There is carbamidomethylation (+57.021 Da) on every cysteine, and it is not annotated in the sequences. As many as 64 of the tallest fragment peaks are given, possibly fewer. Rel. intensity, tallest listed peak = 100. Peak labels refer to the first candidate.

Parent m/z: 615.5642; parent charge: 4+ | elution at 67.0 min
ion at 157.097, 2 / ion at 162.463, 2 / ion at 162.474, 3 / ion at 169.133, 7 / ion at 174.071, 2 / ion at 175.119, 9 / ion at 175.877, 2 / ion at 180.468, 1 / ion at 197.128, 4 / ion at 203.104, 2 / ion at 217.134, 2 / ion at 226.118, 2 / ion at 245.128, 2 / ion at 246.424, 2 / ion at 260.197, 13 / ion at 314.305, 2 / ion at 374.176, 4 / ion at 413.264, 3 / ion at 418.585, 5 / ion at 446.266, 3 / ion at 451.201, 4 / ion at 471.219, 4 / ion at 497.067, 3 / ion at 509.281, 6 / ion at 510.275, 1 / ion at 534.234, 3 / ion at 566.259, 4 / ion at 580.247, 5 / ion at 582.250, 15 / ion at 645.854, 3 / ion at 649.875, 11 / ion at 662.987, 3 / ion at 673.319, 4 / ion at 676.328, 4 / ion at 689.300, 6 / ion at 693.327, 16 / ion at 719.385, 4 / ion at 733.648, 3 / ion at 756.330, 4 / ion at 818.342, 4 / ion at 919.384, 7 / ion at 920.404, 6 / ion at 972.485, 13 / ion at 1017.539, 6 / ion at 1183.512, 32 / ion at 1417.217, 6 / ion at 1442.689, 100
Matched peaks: 260.20 y2; 972.49 y8; 673.32 y11++; 1442.69 y12; 451.20 b5; 580.25 b6; 693.33 b7; 1017.54 b10; 509.28 b10++; 169.13 int. PV-CO; 197.13 int. PV; 217.13 int. PF-CO; 245.13 int. PF; 471.22 int. PPFE
Best candidate: GQGHAEIKPVPPFEPFHSEDLK
Confidence: 0.90
Elemental formula: C113H167N29O33; Precursor mass error: -0.2 ppm; Cleavages seen: 7 of 21; Source protein: Zinc finger protein 862-like isoform X1 (LOC113066688, A0A6P6MD51); Position in protein: 382-403

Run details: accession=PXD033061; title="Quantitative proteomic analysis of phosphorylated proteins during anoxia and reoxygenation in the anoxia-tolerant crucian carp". Species of origin: Carassius carassius. Sample conditions: material: brain; extract: phosphopeptides (TiO2 enrichment). Enzymatic digestion was performed using trypsin. Data acquired on Q Exactive.